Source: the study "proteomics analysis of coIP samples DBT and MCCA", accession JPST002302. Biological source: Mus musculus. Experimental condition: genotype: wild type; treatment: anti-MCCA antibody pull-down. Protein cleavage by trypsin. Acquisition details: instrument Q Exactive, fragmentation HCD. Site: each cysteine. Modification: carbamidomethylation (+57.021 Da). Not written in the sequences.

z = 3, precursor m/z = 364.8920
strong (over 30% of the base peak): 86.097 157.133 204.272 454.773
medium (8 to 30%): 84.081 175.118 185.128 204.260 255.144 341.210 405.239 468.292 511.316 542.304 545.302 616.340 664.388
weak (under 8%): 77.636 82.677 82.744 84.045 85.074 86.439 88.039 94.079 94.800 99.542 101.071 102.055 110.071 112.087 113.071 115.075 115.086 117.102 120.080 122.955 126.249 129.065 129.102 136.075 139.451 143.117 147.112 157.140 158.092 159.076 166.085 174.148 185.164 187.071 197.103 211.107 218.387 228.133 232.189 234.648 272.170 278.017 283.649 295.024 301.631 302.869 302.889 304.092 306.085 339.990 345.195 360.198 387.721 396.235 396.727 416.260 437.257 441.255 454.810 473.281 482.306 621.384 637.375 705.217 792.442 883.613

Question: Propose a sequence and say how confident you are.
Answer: ALVQGRPVPR (very strong, 99%)

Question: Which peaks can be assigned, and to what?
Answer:
m/z 84.045: Imm-Q-NH3
m/z 86.097: Imm-L/I
m/z 101.071: Imm-Q
m/z 112.087: Imm-R-NH3
m/z 157.133: a2
m/z 158.092: y1-NH3
m/z 175.118: y1
m/z 185.128: b2
m/z 228.133: internal-VQ
m/z 234.648: y4 2+
m/z 255.144: y2-NH3
m/z 272.170: y2
m/z 341.210: y6 2+
m/z 396.727: y7-NH3 2+
m/z 405.239: y7 2+
m/z 441.255: internal-VQGR
m/z 454.773: y8 2+
m/z 468.292: y4
m/z 511.316: y9 2+
m/z 664.388: y6-NH3
m/z 792.442: y7-NH3

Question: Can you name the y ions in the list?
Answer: y1, y2, y4, y6, y7, y8 and y9.

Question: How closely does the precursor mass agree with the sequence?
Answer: The m/z calculates to 364.8927, so the error is -2.0 ppm.